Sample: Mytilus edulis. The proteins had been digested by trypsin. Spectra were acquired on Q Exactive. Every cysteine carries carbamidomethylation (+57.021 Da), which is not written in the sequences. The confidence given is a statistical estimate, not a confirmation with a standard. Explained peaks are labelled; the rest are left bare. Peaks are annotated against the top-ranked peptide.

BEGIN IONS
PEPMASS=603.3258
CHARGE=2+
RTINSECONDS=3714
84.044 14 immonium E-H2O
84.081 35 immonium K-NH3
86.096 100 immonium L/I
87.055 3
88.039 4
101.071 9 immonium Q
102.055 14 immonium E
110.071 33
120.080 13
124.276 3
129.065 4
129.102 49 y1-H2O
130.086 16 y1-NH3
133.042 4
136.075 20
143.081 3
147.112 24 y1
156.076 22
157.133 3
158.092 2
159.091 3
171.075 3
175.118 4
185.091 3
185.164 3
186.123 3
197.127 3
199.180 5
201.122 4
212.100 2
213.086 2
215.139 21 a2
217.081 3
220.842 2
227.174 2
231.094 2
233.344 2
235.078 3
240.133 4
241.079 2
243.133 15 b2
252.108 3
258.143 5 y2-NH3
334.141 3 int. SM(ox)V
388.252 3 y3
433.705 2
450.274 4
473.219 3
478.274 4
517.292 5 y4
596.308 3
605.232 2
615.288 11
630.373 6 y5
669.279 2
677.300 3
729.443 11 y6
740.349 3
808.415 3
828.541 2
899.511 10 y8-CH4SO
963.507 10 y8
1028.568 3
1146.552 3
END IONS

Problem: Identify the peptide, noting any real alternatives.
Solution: IESM(ox)VIELQK
Match confidence: 99%

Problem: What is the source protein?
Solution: Peroxisomal membrane protein PEX14 (MEDL_43298, A0A8S3TNN7), residues 152 to 161.

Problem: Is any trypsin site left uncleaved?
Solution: None.

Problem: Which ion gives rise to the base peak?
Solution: m/z 86.096 is identified as immonium L/I, representing the immonium ion of leucine or isoleucine.